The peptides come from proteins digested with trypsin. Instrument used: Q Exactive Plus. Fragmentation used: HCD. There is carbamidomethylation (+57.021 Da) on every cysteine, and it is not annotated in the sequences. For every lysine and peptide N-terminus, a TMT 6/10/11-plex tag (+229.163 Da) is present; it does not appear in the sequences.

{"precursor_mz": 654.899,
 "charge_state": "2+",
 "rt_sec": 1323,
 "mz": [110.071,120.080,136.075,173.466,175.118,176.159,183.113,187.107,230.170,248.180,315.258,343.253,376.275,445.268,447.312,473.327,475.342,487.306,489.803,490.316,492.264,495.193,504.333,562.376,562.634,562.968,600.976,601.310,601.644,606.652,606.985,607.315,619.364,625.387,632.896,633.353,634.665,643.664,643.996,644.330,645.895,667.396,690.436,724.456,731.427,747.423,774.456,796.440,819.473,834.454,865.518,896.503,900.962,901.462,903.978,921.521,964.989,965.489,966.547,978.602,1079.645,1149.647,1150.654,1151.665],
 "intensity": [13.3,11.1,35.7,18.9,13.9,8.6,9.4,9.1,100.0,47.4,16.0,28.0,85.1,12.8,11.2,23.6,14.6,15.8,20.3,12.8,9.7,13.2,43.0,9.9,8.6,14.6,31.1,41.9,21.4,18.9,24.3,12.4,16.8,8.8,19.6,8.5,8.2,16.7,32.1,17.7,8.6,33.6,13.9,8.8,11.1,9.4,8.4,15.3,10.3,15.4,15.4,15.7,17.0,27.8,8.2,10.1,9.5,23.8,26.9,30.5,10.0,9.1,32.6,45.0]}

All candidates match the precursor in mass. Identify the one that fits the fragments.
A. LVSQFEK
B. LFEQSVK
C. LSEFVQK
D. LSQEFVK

Answer: B
How many b and y ions does each candidate match? 3 for A, 10 for B, 4 for C and 5 for D.

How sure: 99%
Annotation:
376.275	y1
475.342	y2
562.376	y3
690.436	y4
819.473	y5
966.547	y6
343.253	b1
619.364	b3
747.423	b4
834.454	b5
315.258	a1
645.895	precursor-H2O 2+
120.080	imm(F)
230.170	tag ion